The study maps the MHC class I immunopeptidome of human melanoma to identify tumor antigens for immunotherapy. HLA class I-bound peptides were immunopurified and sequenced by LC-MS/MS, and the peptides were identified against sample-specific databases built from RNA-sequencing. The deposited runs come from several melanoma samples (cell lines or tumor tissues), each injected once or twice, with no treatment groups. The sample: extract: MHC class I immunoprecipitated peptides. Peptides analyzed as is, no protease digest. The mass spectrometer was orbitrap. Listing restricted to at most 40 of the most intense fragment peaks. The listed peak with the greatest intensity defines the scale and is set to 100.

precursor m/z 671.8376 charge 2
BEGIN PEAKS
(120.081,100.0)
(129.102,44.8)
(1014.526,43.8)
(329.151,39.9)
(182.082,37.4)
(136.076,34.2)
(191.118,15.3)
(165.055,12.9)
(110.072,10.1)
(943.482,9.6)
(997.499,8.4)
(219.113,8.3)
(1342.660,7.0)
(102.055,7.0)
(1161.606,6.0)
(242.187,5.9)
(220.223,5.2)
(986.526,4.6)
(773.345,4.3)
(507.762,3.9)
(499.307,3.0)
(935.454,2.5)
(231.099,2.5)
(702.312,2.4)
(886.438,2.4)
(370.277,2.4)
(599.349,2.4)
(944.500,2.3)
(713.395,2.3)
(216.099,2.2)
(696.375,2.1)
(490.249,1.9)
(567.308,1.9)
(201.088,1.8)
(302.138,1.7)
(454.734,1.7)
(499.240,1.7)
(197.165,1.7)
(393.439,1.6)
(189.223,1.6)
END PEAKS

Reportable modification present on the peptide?
Nope.

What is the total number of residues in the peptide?
Residues: 11.

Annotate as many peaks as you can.
* 120.081 = Imm-F
* 1014.526 = b9
* 329.151 = y2
* 182.082 = y1
* 136.076 = Imm-Y
* 191.118 = int. AF-CO
* 943.482 = b8
* 997.499 = b9-NH3
* 219.113 = int. AF
* 1342.660 = precursor
* 102.055 = Imm-E
* 1161.606 = b10
* 242.187 = b2
* 986.526 = a9
* 507.762 = b9²⁺
* 231.099 = int. TE
* 370.277 = b3
* 599.349 = b5
* 713.395 = b6
* 216.099 = int. NT
* 696.375 = b6-NH3
* 201.088 = int. EA
* 302.138 = int. TEA

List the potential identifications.
KLKNDNTEAFY
Match probability: 99%

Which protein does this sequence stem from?
DnaJ homolog subfamily C member 3 (DNAJC3, Q13217), residues 216 to 226.

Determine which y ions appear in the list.
y1 and y2.

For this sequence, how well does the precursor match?
Compared with the calculated m/z (671.8355), the error amounts to +3.1 ppm.